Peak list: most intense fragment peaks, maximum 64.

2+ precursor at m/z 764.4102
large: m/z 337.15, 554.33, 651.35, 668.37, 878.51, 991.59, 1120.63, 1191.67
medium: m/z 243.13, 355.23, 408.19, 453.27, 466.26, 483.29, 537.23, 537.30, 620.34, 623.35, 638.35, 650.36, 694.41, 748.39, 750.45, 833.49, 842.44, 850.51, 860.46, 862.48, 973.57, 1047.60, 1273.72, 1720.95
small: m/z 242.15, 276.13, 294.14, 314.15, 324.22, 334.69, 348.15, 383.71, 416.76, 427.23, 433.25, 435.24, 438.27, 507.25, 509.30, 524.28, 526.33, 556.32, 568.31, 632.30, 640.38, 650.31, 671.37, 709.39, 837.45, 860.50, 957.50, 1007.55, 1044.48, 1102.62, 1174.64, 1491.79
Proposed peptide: QLLQANPILEAFGN (60%); or QIIQANPLLEAFGN (35%)
The I/L forms fit the peaks equally well.
Peak assignments (best match): [(878.51, "b8"), (991.59, "b9"), (668.37, "b6"), (1120.63, "b10"), (651.35, "b6-NH3"), (1191.67, "b11"), (554.33, "b5"), (337.15, "y3"), (537.30, "b5-NH3"), (453.27, "int(PILE)"), (850.51, "a8"), (842.44, "y8-H2O"), (408.19, "y4"), (483.29, "b4"), (466.26, "b4-NH3"), (860.46, "y8"), (650.36, "b6-H2O"), (748.39, "b7-NH3"), (355.23, "b3"), (243.13, "int(LE)"), (537.23, "y5"), (973.57, "b9-H2O"), (650.31, "y6"), (427.23, "int(LQAN)"), (671.37, "int(PILEAF)"), (438.27, "int(NPIL)"), (860.50, "b8-H2O"), (526.33, "a5"), (242.15, "b2"), (632.30, "y6-H2O"), (1102.62, "b10-H2O"), (1174.64, "b11-NH3"), (348.15, "int(EAF)")]

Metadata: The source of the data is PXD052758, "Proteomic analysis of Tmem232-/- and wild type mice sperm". The material is from Mus musculus. Recorded for this sample: material: sperm from caudal epididymis; time: 8 weeks old; multiplexed genotypes: Tmem232 knockout and wild type. Proteins were proteolysed with trypsin. Measured on timsTOF Pro. Multiply charged fragments may be listed at their singly charged m/z, since the data were charge-deconvoluted.